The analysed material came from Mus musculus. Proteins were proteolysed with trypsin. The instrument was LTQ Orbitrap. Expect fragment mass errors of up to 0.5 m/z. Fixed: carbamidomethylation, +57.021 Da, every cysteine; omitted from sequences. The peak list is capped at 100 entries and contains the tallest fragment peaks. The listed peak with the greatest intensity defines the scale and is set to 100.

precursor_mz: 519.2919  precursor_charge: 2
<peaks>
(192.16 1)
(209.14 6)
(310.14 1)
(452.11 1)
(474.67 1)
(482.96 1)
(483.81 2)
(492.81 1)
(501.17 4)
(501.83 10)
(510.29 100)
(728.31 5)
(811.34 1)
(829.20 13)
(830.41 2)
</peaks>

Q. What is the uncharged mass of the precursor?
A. Mass (neutral) 1036.569 Da, computed as (m/z − 1.00728) × 2.

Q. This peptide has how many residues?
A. Residue count: 9.

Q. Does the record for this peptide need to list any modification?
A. Yes. Modification(s): a heavy SILAC label on K9.

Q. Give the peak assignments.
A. 829.20 -> y7 | 483.81 -> y8^2+ | 209.14 -> b2 | 310.14 -> b3 | 811.34 -> y7-H2O | 510.29 -> parent-H2O^2+

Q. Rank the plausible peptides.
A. AHTYLGIEK(+6.02)
Probability: 99%

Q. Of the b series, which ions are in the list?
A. b2 and b3.

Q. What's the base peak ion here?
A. m/z 510.29 = parent-H2O^2+; the whole peptide after loss of water.

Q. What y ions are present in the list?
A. y7 and y8.

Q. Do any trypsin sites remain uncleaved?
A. None present.